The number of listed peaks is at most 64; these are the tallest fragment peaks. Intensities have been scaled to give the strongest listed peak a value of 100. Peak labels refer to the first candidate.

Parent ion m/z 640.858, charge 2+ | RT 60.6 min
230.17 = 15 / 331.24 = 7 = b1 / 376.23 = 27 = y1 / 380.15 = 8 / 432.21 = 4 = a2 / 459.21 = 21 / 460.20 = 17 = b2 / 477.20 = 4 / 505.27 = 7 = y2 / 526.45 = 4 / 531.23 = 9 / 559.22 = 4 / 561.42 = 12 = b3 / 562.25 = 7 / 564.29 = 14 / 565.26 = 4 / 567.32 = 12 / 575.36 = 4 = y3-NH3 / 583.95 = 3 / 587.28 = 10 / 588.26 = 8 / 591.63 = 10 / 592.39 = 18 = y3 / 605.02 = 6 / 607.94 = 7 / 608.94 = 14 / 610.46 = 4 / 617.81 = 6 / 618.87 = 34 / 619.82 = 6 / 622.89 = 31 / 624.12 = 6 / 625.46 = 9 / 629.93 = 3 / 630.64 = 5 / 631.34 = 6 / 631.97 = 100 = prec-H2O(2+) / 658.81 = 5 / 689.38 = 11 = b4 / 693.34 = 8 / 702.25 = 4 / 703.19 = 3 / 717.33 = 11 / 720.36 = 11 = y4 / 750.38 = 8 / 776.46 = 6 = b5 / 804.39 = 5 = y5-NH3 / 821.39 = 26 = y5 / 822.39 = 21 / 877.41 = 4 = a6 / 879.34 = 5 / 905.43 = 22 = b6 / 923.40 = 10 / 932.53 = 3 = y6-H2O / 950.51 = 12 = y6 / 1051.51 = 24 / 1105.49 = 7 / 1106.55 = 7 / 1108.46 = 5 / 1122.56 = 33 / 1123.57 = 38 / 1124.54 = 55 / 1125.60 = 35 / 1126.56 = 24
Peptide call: [TMT6plex]-TETQSEK[TMT6plex]
Match confidence: 0.99
Modifications: a TMT 6/10/11-plex tag on the N-terminus and a TMT 6/10/11-plex tag on K7; Backbone bonds with an ion: 6 of 6; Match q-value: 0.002; Measured neutral mass: 1279.701 Da; Order not fixed by the main ion series: none

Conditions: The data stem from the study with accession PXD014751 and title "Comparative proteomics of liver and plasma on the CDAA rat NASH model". Source organism: Rattus norvegicus. Recorded for this sample: strain: Han Wistar (RjHan:WI); time: 12 weeks on diet; diet: CDAA and CSAA animals mixed in one TMT plex. For digestion, trypsin was used. Data were collected with CID fragmentation on Orbitrap Fusion Lumos. Fragments were measured at unit resolution, so match them within 0.5 m/z.